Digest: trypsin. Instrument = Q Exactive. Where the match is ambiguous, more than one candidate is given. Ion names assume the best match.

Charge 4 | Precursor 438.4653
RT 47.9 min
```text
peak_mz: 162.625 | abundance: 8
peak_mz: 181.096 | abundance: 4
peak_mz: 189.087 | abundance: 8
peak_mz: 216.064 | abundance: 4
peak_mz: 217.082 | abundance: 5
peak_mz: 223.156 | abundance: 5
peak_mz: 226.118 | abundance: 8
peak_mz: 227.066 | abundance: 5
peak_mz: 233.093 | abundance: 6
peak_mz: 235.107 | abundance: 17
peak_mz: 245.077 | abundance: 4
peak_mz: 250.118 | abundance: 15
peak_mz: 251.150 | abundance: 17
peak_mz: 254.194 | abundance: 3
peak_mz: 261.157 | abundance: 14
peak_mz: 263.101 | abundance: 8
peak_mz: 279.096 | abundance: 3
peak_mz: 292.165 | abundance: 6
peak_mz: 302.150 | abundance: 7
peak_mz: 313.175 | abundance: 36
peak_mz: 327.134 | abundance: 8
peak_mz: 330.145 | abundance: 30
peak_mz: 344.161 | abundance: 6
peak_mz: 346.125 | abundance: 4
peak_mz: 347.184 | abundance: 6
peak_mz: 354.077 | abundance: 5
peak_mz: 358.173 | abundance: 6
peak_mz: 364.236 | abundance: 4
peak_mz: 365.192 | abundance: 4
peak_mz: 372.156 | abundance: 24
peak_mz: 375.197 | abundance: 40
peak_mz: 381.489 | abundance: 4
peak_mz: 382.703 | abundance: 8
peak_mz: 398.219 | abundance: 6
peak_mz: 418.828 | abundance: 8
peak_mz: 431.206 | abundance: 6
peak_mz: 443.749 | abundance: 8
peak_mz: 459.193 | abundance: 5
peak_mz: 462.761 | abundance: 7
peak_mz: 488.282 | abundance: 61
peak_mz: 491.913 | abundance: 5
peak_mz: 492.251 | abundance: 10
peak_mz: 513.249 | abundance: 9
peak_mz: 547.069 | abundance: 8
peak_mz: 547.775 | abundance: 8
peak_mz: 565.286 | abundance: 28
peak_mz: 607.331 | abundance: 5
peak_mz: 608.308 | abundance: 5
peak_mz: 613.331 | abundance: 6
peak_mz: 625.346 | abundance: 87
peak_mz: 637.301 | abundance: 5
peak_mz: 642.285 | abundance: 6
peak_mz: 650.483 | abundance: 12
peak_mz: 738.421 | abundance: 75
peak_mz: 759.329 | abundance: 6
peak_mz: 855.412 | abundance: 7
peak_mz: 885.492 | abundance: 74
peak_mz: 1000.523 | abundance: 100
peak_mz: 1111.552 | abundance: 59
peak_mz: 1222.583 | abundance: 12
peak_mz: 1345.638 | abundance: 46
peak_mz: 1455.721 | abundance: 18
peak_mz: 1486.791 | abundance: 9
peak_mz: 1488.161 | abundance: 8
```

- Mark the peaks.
  189.087 (SE-CO internal); 217.082 (SE internal); 223.156 (LH-CO internal); 227.066 (ED-H2O internal); 235.107 (DF-CO internal); 245.077 (ED internal); 250.118 (a2); 251.150 (LH internal); 261.157 (y2); 263.101 (DF internal); 292.165 (YK internal); 313.175 (y5++); 346.125 (SEE internal); 358.173 (y3-NH3); 364.236 (LHI internal); 365.192 (HIN internal); 375.197 (y3); 398.219 (FLH internal); 488.282 (y4); 491.913 (y12+++); 492.251 (y8-NH3++); 513.249 (DFLH internal); 565.286 (y9++); 608.308 (y5-NH3); 625.346 (y5); 738.421 (y6); 885.492 (y7); 1000.523 (y8); 1111.552 (y9-H2O); 1345.638 (y11); 1455.721 (y12-H2O)

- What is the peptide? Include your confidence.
  NYKSEEDFLHINNK
Chance of being right: 0.99

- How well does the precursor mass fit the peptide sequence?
  Since the calculated m/z is 438.4653, the error works out to -0.1 ppm.

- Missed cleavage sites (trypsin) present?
  It contains 1, located after K3.